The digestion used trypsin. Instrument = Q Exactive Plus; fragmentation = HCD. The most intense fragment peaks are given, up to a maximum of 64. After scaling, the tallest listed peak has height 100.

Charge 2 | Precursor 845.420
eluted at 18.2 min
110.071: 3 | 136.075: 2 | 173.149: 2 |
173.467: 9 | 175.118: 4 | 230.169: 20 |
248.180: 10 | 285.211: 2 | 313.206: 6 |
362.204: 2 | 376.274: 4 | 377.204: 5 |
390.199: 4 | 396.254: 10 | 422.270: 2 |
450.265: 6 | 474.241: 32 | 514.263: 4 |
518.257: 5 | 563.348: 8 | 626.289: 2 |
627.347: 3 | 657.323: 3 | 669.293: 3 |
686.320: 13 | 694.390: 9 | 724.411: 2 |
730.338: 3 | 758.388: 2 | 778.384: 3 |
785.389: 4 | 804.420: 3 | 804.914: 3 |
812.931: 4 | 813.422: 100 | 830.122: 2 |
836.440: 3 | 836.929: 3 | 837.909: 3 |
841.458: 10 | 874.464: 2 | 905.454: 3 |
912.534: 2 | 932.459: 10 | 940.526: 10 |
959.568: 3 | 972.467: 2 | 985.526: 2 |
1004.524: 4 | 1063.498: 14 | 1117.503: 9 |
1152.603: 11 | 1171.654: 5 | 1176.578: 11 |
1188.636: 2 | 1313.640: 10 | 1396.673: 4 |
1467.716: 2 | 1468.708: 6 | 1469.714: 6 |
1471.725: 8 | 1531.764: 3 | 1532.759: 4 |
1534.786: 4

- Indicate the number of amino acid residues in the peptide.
  Peptide length = 13 residues.

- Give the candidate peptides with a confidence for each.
  * (+229.16)-M(+15.99)HLMFVPDGQGGR (confident)

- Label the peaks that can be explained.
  [(813.422, "precursor-64^2"), (474.241, "y5"), (230.169, "intact tag"), (1063.498, "y10"), (686.320, "y7"), (1176.578, "y11"), (1152.603, "b8-64"), (940.526, "b6-64"), (841.458, "b5-64"), (1313.640, "y12"), (932.459, "y9"), (694.390, "b4-64"), (563.348, "b3-64"), (450.265, "b2-64"), (377.204, "b1"), (785.389, "y8"), (175.118, "y1"), (1004.524, "b6"), (514.263, "b2"), (669.293, "y7-17"), (110.071, "H immonium"), (627.347, "b3"), (657.323, "y12^2"), (905.454, "b5"), (758.388, "b4")]

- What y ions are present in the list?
  y1, y5, y7, y8, y9, y10, y11 and y12.

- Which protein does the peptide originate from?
  H/ACA ribonucleoprotein complex subunit NOP10 (CTHT_0027550, G0S761, Chaetomium thermophilum), residues 1 to 13.

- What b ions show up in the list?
  b1, b2, b3, b4, b5 and b6.